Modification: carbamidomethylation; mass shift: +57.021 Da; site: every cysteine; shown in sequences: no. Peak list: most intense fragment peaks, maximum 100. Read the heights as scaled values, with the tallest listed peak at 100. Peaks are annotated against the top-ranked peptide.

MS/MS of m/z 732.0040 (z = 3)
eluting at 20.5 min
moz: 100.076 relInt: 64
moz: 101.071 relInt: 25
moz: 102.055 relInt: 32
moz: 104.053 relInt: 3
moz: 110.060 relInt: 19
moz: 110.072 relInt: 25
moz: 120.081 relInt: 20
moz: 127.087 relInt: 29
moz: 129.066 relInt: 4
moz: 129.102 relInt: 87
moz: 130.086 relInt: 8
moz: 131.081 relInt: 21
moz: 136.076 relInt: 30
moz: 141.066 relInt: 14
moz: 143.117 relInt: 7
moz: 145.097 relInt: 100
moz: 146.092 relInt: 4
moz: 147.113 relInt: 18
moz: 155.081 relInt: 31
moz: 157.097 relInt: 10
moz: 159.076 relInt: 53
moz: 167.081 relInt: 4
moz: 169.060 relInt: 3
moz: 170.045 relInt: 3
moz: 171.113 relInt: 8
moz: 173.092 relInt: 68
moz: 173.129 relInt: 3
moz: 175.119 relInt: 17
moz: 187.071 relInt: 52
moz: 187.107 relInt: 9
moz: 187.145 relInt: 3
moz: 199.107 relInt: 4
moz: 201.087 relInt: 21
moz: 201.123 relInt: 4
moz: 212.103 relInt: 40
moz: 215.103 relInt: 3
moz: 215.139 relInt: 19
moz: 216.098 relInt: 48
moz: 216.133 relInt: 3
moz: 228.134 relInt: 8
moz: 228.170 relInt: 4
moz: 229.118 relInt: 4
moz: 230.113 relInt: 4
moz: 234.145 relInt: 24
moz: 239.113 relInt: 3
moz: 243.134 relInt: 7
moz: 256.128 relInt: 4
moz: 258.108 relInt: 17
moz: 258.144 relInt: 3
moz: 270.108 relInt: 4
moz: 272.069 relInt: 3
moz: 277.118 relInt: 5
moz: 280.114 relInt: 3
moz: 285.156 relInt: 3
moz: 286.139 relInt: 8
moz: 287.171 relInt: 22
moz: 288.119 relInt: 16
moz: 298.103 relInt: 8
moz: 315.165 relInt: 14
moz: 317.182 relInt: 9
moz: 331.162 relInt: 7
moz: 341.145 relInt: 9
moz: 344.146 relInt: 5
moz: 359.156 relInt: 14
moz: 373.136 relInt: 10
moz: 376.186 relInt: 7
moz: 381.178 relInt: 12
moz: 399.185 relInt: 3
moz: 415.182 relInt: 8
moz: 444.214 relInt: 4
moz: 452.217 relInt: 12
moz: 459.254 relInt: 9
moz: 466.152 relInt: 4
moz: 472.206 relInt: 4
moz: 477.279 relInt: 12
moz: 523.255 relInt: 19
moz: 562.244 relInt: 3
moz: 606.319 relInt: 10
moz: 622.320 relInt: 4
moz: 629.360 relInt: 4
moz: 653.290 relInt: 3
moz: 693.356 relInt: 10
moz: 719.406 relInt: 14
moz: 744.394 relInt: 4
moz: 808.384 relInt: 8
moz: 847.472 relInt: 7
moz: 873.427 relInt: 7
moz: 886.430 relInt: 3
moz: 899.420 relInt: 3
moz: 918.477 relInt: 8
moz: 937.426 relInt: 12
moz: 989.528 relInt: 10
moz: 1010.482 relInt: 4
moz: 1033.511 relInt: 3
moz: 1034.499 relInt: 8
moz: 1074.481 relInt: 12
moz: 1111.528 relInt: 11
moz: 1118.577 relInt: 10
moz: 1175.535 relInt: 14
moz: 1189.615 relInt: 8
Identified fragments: 147.113 y1+, 234.145 y2+, 381.178 y3+, 452.217 y4+, 523.255 y5+, 622.320 y6+, 693.356 y7+, 808.384 y8+, 937.426 y9+, 1074.481 y10+, 1175.535 y11+, 173.092 b2+, 230.113 b3+, 359.156 b4+, 129.102 y1-H2O+, 130.086 y1-NH3+, 216.133 y2-H2O+, 317.182 y3-CH4SO+, 459.254 y5-CH4SO+, 629.360 y7-CH4SO+, 873.427 y9-CH4SO+, 1010.482 y10-CH4SO+, 155.081 b2-H2O+, 212.103 b3-H2O+, 341.145 b4-H2O+, 145.097 a2+, 331.162 a4+, 258.108 int GEA, 270.108 int TGE-H2O, 286.139 int ADV, 288.119 int TGE, 344.146 int DVE, 373.136 int GEAD, 376.186 int VEF, 415.182 int EADV, 102.055 Imm-E, 104.053 Imm-M, 110.072 Imm-H, 120.081 Imm-F
Hits:
- ATGEADVEFVTHEDAVAAM(ox)SK (fairly confident)
Modified residues: oxidation on M19; Elemental formula: C92H144N24O36S; Explained intensity: 50%; Precursor neutral mass: 2192.990 Da; Residues the ladder does not order: A1-T2, A5-V10

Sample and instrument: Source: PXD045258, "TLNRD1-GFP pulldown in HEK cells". The material is from Homo sapiens. Sample conditions: strain: HEK293T; material: cell lysate; genotype: transient expression of GFP; treatment: GFP bait (control); medium: DMEM with 10% fetal bovine serum; extract: GFP-Trap pulldown. Digestion enzyme: trypsin. MS/MS on Orbitrap Fusion Lumos, fragmentation by HCD.